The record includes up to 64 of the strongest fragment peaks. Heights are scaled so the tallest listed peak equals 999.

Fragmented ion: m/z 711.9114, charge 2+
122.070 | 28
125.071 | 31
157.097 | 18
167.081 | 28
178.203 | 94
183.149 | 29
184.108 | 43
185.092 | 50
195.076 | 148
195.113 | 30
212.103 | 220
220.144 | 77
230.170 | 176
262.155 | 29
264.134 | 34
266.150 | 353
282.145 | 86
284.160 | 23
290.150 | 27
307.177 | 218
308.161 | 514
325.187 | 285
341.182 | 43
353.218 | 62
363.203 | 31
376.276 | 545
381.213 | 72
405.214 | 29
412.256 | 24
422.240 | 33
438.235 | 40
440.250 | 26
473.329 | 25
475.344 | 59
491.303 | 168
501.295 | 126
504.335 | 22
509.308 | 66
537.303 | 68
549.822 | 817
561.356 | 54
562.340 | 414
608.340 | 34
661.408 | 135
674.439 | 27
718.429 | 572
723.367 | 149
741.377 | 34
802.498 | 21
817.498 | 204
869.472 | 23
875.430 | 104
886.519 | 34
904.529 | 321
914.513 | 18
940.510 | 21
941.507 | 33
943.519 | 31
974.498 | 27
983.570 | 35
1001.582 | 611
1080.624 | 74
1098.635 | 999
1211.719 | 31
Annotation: 376.276 y1; 491.303 y2; 562.340 y3; 661.408 y4; 718.429 y5; 817.498 y6; 904.529 y7; 1001.582 y8; 501.295 y8++; 1098.635 y9; 549.822 y9++; 1211.719 y10; 212.103 b2; 325.187 b3; 422.240 b4; 886.519 y7-H2O; 983.570 y8-H2O; 1080.624 y9-H2O; 195.076 b2-NH3; 307.177 b3-H2O; 308.161 b3-NH3; 405.214 b4-NH3; 914.513 b10-H2O; 184.108 a2; 157.097 internal VG; 167.081 internal PS-H2O; 185.092 internal PS; 195.113 internal PP; 264.134 internal PPS-H2O; 266.150 internal PSV-H2O; 282.145 internal PPS; 284.160 internal PSV; 341.182 internal PSVG; 381.213 internal PPSV; 438.235 internal PPSVG; 440.250 internal PSVGV; 537.303 internal PPSVGV; 230.170 cleaved tag
Putative peptide: NPLPPSVGVADK[TMT6plex]
Probability: 99%
Modified residues: a TMT 6/10/11-plex tag on K12
Monoisotopic mass: 1421.8081 Da
Precursor mass error: +0.1 ppm
Explained intensity: 87%
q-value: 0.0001
Organism: Mus musculus

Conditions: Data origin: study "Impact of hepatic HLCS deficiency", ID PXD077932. Biological source: Mus musculus. Sample details: run type: fraction series; material: liver; genotype: Hlcs floxed; time: 24 h fasted; tmt mix: eGFP-injected control and iCre-injected Hlcs liver knockout; fraction: 19. The protease here was trypsin. Measured on Orbitrap Fusion Lumos (HCD).